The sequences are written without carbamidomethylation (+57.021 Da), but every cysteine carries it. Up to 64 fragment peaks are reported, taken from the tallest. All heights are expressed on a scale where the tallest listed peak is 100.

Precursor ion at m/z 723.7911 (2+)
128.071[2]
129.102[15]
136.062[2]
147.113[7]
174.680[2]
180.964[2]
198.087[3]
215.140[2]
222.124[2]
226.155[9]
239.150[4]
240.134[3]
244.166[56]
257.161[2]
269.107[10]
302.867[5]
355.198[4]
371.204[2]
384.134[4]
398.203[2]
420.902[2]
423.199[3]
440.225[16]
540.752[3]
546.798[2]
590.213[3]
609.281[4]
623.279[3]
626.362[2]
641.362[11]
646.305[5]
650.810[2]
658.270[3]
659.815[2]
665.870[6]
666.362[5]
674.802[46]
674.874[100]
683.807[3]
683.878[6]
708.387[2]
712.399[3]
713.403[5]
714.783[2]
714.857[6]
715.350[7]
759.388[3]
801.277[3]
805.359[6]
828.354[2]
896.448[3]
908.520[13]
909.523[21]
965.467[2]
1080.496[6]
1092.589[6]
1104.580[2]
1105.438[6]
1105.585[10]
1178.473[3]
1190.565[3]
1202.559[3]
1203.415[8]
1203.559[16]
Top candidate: MHDS[Phospho]HLGSEEPK (99%)
Molecular formula: C56H88N17O24PS
Intensity explained: 40%
From protein: Excitatory amino acid transporter 2 (SLC1A2, P43004)
Observed mass: 1445.568 Da
Residues the ladder does not order: G7-E10
Interpreted peaks:
129.102  y(1)-H2O
147.113  y(1)
226.155  y(2)-H2O
244.166  y(2)
269.107  b(2)
355.198  y(3)-H2O
384.134  b(3)
540.752  y(10)-H3PO4++
590.213  b(5)-H3PO4
609.281  y(11)-H3PO4++
646.305  y(6)
658.270  y(11)++
674.802  prec-H3PO4++
714.783  prec-H2O++
759.388  y(7)
801.277  b(6)
896.448  y(8)
965.467  y(9)-H3PO4
1080.496  y(10)-H3PO4
1105.438  b(10)-H3PO4
1178.473  y(10)
1203.415  b(10)

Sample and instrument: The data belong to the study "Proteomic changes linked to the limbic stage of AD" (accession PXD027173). The sample derives from Homo sapiens. The digesting enzyme was trypsin. Precursors were fragmented using HCD; instrument: Q Exactive HF.